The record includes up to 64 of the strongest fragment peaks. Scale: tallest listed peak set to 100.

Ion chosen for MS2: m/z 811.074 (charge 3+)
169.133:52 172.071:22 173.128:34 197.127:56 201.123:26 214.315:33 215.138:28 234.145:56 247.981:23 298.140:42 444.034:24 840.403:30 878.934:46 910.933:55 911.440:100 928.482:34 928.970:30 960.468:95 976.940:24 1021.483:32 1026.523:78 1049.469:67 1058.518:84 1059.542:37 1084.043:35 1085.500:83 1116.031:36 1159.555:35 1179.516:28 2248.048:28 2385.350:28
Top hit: ISDPVVSYRETVSGTSSM(+15.99)TALSK (strong, 90%)
Mods: oxidation on M18
Elemental formula: C102H171N27O39S
Cleavages seen: 8 of 22
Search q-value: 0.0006
Protein: Elongation factor 2 (ASPBRDRAFT_400991, A0A1L9UWY7)
Taxon: Aspergillus brasiliensis
Fragment matches:
169.133 52 int PV-CO
172.071 22 none
173.128 34 a2
197.127 56 int PV
201.123 26 b2
214.315 33 none
215.138 28 none
234.145 56 y2
247.981 23 none
298.140 42 b3-H2O
444.034 24 none
840.403 30 y8
878.934 46 y17-CH4SO²⁺
910.933 55 y17²⁺
911.440 100 y17²⁺ isotope
928.482 34 none
928.970 30 none
960.468 95 y18²⁺
976.940 24 none
1021.483 32 none
1026.523 78 y20-CH4SO²⁺
1049.469 67 none
1058.518 84 y20²⁺
1059.542 37 none
1084.043 35 y21-CH4SO²⁺
1085.500 83 y11
1116.031 36 y21²⁺
1159.555 35 y22²⁺
1179.516 28 none
2248.048 28 none
2385.350 28 none

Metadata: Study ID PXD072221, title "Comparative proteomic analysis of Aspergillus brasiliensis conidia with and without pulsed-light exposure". Biological source: Aspergillus brasiliensis CBS 101740. Cleaved with trypsin. MS instrument: Q Exactive HF.